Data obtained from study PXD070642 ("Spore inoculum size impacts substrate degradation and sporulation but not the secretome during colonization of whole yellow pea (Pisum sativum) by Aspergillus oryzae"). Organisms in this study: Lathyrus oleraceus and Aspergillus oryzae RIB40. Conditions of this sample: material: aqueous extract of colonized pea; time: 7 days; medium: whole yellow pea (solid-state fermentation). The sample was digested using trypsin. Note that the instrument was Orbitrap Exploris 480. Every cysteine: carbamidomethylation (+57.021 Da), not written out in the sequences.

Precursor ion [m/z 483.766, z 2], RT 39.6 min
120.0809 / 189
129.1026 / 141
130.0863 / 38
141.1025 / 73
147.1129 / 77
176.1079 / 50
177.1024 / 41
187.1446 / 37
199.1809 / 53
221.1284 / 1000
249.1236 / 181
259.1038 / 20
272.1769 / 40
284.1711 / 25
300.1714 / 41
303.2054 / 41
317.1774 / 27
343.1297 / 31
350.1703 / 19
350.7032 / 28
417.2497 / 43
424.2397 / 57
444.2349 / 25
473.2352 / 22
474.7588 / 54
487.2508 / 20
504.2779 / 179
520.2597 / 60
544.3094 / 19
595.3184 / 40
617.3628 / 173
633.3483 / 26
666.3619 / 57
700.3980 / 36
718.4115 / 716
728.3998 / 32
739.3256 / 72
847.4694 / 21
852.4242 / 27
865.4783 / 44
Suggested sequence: TFTLSNGVK
Match confidence: 99%
Could also be: n/a
Modifications: none | Calculated monoisotopic mass: 965.5182 Da | Intensity explained: 79% | Taxon: Aspergillus oryzae | Neutral mass: 965.517 Da
Annotation: {"147.1129": "y1", "303.2054": "y3", "417.2497": "y4", "504.2779": "y5", "617.3628": "y6", "718.4115": "y7", "865.4783": "y8", "249.1236": "b2", "350.1703": "b3", "129.1026": "y1-H2O", "130.0863": "y1-NH3", "487.2508": "y5-NH3", "700.3980": "y7-H2O", "350.7032": "y7-H2O++", "847.4694": "y8-H2O", "424.2397": "y8-H2O++", "221.1284": "a2", "474.7588": "precursor-H2O++", "259.1038": "internal SNG", "120.0809": "Imm-F"}